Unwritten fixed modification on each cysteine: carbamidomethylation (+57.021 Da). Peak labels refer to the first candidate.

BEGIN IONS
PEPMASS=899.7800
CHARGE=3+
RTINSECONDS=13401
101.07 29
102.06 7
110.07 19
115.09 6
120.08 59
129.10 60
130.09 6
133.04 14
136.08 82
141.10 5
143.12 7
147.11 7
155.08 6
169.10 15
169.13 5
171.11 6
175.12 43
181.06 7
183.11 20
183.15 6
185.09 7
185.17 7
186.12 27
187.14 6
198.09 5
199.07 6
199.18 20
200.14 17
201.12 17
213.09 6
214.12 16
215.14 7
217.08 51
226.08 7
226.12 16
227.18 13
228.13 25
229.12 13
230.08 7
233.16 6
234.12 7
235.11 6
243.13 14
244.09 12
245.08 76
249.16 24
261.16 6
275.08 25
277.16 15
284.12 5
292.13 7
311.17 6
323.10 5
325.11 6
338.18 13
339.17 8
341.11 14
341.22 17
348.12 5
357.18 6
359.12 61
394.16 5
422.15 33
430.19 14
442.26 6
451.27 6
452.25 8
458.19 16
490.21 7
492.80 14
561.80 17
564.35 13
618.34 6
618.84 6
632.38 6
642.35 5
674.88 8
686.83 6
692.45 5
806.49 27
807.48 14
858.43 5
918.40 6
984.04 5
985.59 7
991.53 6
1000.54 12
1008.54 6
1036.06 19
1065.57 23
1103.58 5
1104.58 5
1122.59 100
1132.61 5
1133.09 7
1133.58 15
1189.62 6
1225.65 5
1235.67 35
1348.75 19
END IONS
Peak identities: y1 +R at 175.12; y2 +Y at 338.18; y3 +I at 451.27; y4 +L at 564.35; y5 +K at 692.45; y6 +N at 806.49; y8 +SD at 1008.54; y9 +G at 1065.57; y10 +G at 1122.59; y10^2+ at 561.80; y11 +I at 1235.67; y11^2+ at 618.34; y12 +L at 1348.75; y12^2+ at 674.88; b2 +DE at 245.08; b3 +N at 359.12; b4 +V at 458.19; y7-H2O^2+ at 452.25; y10-H2O at 1104.58; b3-H2O at 341.11; a2 at 217.08; a4 at 430.19; int(GL-CO) at 143.12; int(GL) at 171.11; int(NV-CO) at 186.12; int(LL-CO) at 199.18; int(NV) at 214.12; int(LE-CO) at 215.14; int(EN-H2O) at 226.08; int(LL) at 227.18; int(GGL) at 228.13; int(DN) at 230.08; int(FL-CO) at 233.16; int(LE) at 243.13; int(EN) at 244.09; int(IY-CO) at 249.16; int(FL) at 261.16; int(IY) at 277.16; int(GGLL) at 341.22; int(LEGG) at 357.18; immonium E at 102.06; immonium F at 120.08; immonium C(cam) at 133.04; immonium Y at 136.08; y11^2+ 13C at 618.84
Proposed sequence: DENVCN(deam)FLEGGLLIGGSDNKLIYR, probability 85%; else DENVCNFLEGGLLIGGSDNKLIYR with an M+1 precursor, probability 10%
PTMs: deamidation on N6
Theoretical neutral mass: 2696.3116 Da
Error: +2.4 ppm
From protein: AP-3 complex subunit sigma-1 (AP3S1, Q92572)
Location: 43-66
Protein's organism: Homo sapiens

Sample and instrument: organism=Homo sapiens. The digesting enzyme was trypsin. Fragmentation = HCD.